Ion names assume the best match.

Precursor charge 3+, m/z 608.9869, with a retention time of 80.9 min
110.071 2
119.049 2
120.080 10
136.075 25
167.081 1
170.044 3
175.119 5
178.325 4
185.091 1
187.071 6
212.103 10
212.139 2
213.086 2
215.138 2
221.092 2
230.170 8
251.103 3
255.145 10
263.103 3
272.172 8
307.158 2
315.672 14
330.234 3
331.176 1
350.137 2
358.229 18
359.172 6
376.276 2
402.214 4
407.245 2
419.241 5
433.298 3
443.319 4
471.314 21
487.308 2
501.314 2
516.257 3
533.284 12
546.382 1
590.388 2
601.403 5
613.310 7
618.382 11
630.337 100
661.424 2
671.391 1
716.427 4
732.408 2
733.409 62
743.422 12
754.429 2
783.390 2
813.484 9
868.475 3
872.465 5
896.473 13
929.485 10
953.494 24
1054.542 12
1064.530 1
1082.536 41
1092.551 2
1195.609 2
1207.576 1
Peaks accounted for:
y1 +R: 175.12
y2 +P: 272.17
y3 +F: 419.24
y4 +N: 533.28
y5 +P: 630.34
y5++: 315.67
y6 +I: 743.42
y7 +E: 872.47
y8 +G: 929.49
y9 +Y: 1092.55
y10 +D: 1207.58
b1 +(tmt)-Q: 358.23
b2 +I: 471.31
b3 +F: 618.38
b4 +D: 733.41
b5 +Y: 896.47
b6 +G: 953.49
b7 +E: 1082.54
y2-NH3: 255.15
y3-NH3: 402.21
y4-NH3: 516.26
y5-NH3: 613.31
y5-NH3++: 307.16
b7-H2O: 1064.53
a1: 330.23
a2: 443.32
a3: 590.39
a5: 868.48
a7: 1054.54
int. GE: 187.07
int. PN: 212.10
int. YG: 221.09
int. FD: 263.10
int. YGE: 350.14
int. PNF: 359.17
imm F: 120.08
imm Y: 136.08
tag ion: 230.17
Proposed peptide: (tmt)-QIFDYGEIPNFPR, probability 99%
Mods: a TMT 6/10/11-plex tag on the N-terminus | Error: -1.1 ppm | Share of listed intensity explained: 88% | Organism: Homo sapiens | Neutral mass: 1823.939 Da

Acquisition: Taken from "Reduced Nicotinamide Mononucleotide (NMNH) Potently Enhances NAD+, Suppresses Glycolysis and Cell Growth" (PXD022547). Taxonomy: Homo sapiens. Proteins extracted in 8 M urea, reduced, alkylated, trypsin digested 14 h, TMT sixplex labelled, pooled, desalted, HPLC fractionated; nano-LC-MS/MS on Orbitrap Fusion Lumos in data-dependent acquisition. Recorded for this sample: material: cultured cells. Protein cleavage by trypsin. Note that the data were acquired on Orbitrap Fusion Lumos with HCD fragmentation.